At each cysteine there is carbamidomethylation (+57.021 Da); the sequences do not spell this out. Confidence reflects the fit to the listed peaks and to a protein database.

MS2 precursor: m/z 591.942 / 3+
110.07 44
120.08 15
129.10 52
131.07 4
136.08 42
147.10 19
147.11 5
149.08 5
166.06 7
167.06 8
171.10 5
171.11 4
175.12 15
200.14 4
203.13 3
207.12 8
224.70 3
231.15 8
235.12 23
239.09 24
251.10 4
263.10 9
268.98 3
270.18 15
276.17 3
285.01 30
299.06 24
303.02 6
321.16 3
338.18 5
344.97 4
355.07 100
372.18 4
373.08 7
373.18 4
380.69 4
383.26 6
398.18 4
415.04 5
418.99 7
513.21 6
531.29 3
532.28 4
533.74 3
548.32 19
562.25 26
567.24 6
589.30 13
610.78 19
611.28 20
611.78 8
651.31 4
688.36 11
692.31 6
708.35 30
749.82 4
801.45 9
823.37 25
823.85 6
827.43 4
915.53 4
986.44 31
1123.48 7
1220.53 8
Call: KFDYPHYDCPLYR (0.99)
Formula: C83H112N20O22S; Bonds covered: 10 of 12; Protein: AAA+ ATPase domain-containing protein (CHLRE_16g685450v5, A0A2K3CUR8); Residues: 4152-4164; Organism: Chlamydomonas reinhardtii
Interpreted peaks:
y1	175.12
y2	338.18
y4	548.32
y5	708.35
y6	823.37
y7	986.44
y8	1123.48
y8++	562.25
y9++	610.78
y10++	692.31
y11++	749.82
b2	276.17
b5	651.31
b8++	533.74
y2-NH3	321.16
y4-NH3	531.29
b3-H2O	373.18
int. YPH	398.18
int. DYPH	513.21
H immonium	110.07
F immonium	120.08
Y immonium	136.08
y9++ M+1	611.28

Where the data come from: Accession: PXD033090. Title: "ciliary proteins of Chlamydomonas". Sampled organism(s): Chlamydomonas reinhardtii. Enzyme: trypsin. Acquisition: HCD on Q Exactive HF.